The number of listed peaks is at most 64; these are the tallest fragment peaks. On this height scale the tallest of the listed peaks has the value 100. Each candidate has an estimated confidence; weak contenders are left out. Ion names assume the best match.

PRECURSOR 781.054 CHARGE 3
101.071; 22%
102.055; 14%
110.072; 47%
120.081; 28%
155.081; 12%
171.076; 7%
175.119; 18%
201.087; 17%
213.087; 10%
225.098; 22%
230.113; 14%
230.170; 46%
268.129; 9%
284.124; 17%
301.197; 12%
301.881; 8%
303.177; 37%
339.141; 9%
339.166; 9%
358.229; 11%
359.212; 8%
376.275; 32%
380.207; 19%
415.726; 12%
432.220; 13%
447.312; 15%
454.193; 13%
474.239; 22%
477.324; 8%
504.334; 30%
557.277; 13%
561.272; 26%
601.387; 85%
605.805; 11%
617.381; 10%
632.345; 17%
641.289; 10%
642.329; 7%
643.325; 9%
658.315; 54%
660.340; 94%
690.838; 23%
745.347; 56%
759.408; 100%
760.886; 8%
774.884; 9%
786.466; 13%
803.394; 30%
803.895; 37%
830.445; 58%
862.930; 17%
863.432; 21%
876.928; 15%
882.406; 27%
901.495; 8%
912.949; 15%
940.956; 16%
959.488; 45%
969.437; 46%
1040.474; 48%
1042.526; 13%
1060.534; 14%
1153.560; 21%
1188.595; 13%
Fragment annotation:
- 175.119: y1
- 303.177: y2
- 432.220: y3
- 658.315: y5
- 745.347: y6
- 882.406: y7
- 969.437: y8
- 1040.474: y9
- 1153.560: y10
- 359.212: b1
- 474.239: b2
- 561.272: b3
- 660.340: b4
- 759.408: b5
- 830.445: b6
- 959.488: b7
- 1060.534: b8
- 1188.595: b9
- 641.289: y5-NH3
- 642.329: b4-H2O
- 1042.526: b8-H2O
- 632.345: a4
- 201.087: internal AE
- 225.098: internal SH
- 230.113: internal TQ
- 101.071: immonium Q
- 102.055: immonium E
- 110.072: immonium H
- 230.170: tag ion
Best match: [TMT6plex]-EDSVVAETQLASHSPEEQR, high, 99%
Molecular formula: C94[13C]4H158N27[15N]O38
Intensity explained: 61%
Cleavages seen: 17 of 18
Order not fixed by the main ion series: P15-E16

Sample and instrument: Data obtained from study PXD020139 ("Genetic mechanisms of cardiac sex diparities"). Organism(s): Mus musculus. Recorded for this sample: material: heart; mixed conditions: sexes and strains or genotypes in one TMT set; fraction: 3. Protein digestion was performed with trypsin. Run on Q Exactive HF, fragmented with HCD.